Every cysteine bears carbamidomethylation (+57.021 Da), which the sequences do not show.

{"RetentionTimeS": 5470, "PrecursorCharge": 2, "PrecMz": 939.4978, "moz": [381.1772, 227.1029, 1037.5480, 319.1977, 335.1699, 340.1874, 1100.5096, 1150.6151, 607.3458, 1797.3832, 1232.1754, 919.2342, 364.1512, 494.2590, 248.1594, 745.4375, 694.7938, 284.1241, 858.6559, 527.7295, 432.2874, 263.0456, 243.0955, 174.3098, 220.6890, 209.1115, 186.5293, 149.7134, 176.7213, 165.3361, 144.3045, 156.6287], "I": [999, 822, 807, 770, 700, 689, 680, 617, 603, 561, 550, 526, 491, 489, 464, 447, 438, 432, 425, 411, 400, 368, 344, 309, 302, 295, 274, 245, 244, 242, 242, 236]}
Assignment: YAPGPELLEYAELIATK, probability 0.90
Mods: none | Calculated monoisotopic mass: 1876.9822 Da | Share of listed intensity explained: 47% | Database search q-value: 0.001 | Protein: Pentalenolactone D synthase (MMYC01_204422, A0A175W4Z0) | Taxon: Madurella mycetomatis | Order not fixed by the main ion series: Y1-L7, E9-Y10, A11-L13, T16-K17
Annotation: 248.1594 = y2; 284.1241 = int GPE; 319.1977 = y3; 340.1874 = int PEL; 364.1512 = int EYA; 381.1772 = int PGPE; 432.2874 = y4; 494.2590 = int PGPEL; 607.3458 = int PGPELL; 745.4375 = y7; 1037.5480 = y9; 1150.6151 = y10

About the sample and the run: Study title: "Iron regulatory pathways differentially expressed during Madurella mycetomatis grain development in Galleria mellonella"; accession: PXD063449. The origin of the sample is Madurella mycetomatis. The sample: strain: MM55; material: mycelia; treatment: iron limitation; time: 7 days; medium: iron-deplete yeast nitrogen base with glucose and glutamine, pH 6.5; extract: SDS lysate, FASP tryptic digest. Enzyme: trypsin. Data were collected with HCD fragmentation on Q Exactive.